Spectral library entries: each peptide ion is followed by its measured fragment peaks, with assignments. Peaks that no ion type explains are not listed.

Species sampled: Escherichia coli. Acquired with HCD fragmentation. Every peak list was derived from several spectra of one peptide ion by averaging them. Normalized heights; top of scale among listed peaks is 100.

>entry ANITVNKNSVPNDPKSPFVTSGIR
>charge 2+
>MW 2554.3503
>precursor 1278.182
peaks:
175.120 : 4 "y1"
186.089 : 4 "b2"
299.173 : 2 "b3"
345.227 : 1 "y3"
382.211 : 5 "b4-H2O"
400.222 : 4 "b4"
432.259 : 2 "y4"
481.280 : 7 "b5-H2O"
499.291 : 2 "b5"
533.308 : 4 "y5"
596.310 : 1 "b6-NH3"
613.334 : 2 "b6"
741.430 : 2 "b7"
837.461 : 2 "b8-H2O"
838.454 : 3 "b8-NH3"
855.474 : 5 "b8"
876.500 : 9 "y8"
924.497 : 2 "b9-H2O"
925.481 : 1 "b9-NH3"
942.506 : 5 "b9"
963.530 : 7 "y9"
972.027 : 2 "y18²⁺"
1013.579 : 3 "a10"
1023.564 : 9 "b10-H2O"
1029.047 : 3 "y19²⁺"
1041.575 : 21 "b10"
1129.108 : 2 "y21²⁺"
1170.668 : 1 "y11-H2O"
1171.658 : 3 "y11-NH3"
1188.681 : 100 "y11"
1269.192 : 5 "precursor-H2O²⁺"
1303.710 : 2 "y12"
1349.693 : 2 "b13-H2O"
1350.679 : 6 "b13-NH3"
1367.701 : 41 "b13"
1497.781 : 2 "y14-NH3"
1514.809 : 46 "y14"
1613.870 : 3 "y15"
1700.908 : 5 "y16"
1814.961 : 7 "y17"
1943.047 : 2 "y18"
2057.086 : 4 "y19"
Certainty: 99%

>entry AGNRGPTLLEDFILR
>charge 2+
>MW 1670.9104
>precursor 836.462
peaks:
120.082 : 57 "imm. F"
175.120 : 76 "y1"
271.177 : 16 "y2-NH3"
399.215 : 29 "b4"
548.360 : 93 "y4"
663.385 : 21 "y5"
827.468 : 41 "precursor-H2O²⁺"
827.957 : 61 "precursor-NH3²⁺"
905.506 : 15 "y7"
1009.547 : 18 "b10"
1124.578 : 100 "b11"
1216.700 : 18 "y10"
1273.730 : 44 "y11"
1384.744 : 16 "b13"
1497.811 : 23 "b14"
Certainty: 99%

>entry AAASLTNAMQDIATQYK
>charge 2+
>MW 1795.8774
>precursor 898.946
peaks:
129.102 : 45 "y1-H2O"
130.086 : 20 "y1-NH3"
136.076 : 27 "imm. Y"
143.082 : 94 "b2"
147.113 : 35 "y1"
159.077 : 23 "int. AS"
173.128 : 27 "int. SL-CO"
197.128 : 19 "int. LT-H2O"
201.124 : 32 "int. SL"
214.119 : 49 "b3"
215.139 : 28 "int. LT"
216.098 : 18 "int. TN"
244.093 : 19 "int. QD"
254.150 : 49 "int. ASL-H2O"
272.161 : 16 "int. ASL"
283.140 : 87 "b4-H2O"
287.135 : 25 "int. TNA"
301.151 : 56 "b4"
310.176 : 72 "y2"
343.199 : 19 "int. AASL"
357.177 : 16 "int. QDI"
375.133 : 18 "int. MQD"
386.241 : 24 "a5"
396.224 : 30 "b5-H2O"
414.236 : 19 "b5"
420.224 : 29 "y3-H2O"
421.208 : 34 "y3-NH3"
438.235 : 33 "y3"
497.270 : 19 "b6-H2O"
539.282 : 99 "y4"
610.320 : 100 "y5"
612.305 : 17 "b7-NH3"
683.337 : 18 "b8-NH3"
700.365 : 22 "b8"
723.406 : 57 "y6"
838.430 : 59 "y7"
949.463 : 31 "y8-NH3"
966.489 : 58 "y8"
1097.530 : 97 "y9"
1168.565 : 57 "y10"
1282.608 : 66 "y11"
1366.635 : 17 "y12-NH3"
1383.657 : 78 "y12"
1496.740 : 15 "y13"
Certainty: 99%

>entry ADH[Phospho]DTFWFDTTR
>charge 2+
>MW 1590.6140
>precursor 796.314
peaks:
110.072 : 100 "imm. H"
112.087 : 8 "imm. R-NH3"
120.081 : 28 "imm. F"
158.092 : 5 "y1-NH3"
159.092 : 12 "imm. W"
175.119 : 60 "y1"
276.168 : 12 "y2"
377.214 : 74 "y3"
492.241 : 50 "y4"
602.159 : 10 "b5-H2O"
639.309 : 82 "y5"
747.325 : 50 "precursor-H3PO4²⁺"
807.375 : 14 "y6-H2O"
825.388 : 85 "y6"
954.449 : 10 "y7-H2O"
972.456 : 41 "y7"
1055.492 : 27 "y8-H2O"
1073.502 : 52 "y8"
1170.519 : 40 "y9-H2O"
1188.529 : 42 "y9"
Certainty: 99%